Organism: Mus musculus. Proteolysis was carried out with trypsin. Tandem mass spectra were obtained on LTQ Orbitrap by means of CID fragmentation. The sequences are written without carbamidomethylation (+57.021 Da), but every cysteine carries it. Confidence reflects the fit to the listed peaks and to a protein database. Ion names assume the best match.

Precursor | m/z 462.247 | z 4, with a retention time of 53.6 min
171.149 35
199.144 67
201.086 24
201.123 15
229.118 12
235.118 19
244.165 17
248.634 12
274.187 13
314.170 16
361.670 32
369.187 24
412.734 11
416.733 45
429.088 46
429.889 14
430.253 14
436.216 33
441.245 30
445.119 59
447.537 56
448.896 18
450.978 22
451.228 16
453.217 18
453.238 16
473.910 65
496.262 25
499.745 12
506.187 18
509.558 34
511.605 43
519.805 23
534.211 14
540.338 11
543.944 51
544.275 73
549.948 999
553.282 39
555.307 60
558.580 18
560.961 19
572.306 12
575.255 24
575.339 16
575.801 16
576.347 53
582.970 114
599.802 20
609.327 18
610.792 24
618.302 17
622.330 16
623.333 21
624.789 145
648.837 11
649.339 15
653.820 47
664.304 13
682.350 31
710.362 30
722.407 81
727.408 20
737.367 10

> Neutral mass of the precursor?
Subtract 1.00728 from the m/z and multiply the result by 4: 1844.959 Da.

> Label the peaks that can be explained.
496.262 y4; 248.634 y4^2+; 553.282 y5; 737.367 y7; 369.187 y7^2+; 618.302 y11^2+; 653.820 y12^2+; 436.216 y12^3+; 710.362 y13^2+; 473.910 y13^3+; 511.605 y14^3+; 549.948 y15^3+; 582.970 y16^3+; 199.144 b2; 314.170 b3; 540.338 b5; 555.307 b10^2+; 171.149 a2; 201.123 internal DL-CO; 229.118 internal DL

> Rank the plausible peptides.
#1 VVDLLANRNNPSGPSHR	near certain, 99%

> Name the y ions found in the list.
y4, y5, y7, y11, y12, y13, y14, y15 and y16.

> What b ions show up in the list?
b2, b3, b5 and b10.

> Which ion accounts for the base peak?
m/z 549.948 corresponds to y15^3+, i.e. the last 15 residues (DLLANRNNPSGPSHR), charge 3+.

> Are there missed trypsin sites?
Uncut after R8; total 1.